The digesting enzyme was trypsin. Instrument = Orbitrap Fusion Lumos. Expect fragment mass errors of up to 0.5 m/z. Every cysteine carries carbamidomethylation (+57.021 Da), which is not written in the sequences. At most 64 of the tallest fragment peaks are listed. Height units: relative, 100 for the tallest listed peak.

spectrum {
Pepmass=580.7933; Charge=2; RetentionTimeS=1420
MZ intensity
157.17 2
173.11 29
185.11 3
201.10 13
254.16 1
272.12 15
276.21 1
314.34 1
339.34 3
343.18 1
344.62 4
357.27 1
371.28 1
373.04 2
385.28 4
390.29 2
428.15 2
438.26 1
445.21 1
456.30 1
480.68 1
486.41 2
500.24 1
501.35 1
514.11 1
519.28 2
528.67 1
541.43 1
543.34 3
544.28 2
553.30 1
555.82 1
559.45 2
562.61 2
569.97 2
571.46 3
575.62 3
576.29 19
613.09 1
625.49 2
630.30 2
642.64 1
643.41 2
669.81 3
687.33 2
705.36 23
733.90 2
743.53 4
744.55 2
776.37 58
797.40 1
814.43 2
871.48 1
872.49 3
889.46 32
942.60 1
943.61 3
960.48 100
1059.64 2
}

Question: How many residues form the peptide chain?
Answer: Residues: 11.

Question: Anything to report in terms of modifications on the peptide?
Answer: Modifications to report: none.

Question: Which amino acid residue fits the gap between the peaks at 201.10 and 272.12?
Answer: The residue matching the gap of 71.02 is alanine (A), residue mass 71.04.

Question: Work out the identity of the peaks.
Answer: y3 +NEK = 390.29; y5 +GE = 576.29; y6 +E = 705.36; y7 +A = 776.37; y8 +L = 889.46; y9 +A = 960.48; b2 +TV = 201.10; b3 +A = 272.12; b4 +L = 385.28; y6-H2O = 687.33; y8-NH3 = 872.49; a2 = 173.11

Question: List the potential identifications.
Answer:
1. TVALAEGENEK 0.99

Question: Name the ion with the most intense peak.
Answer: m/z 960.48: y9, the last 9 residues (ALAEGENEK), charge 1+.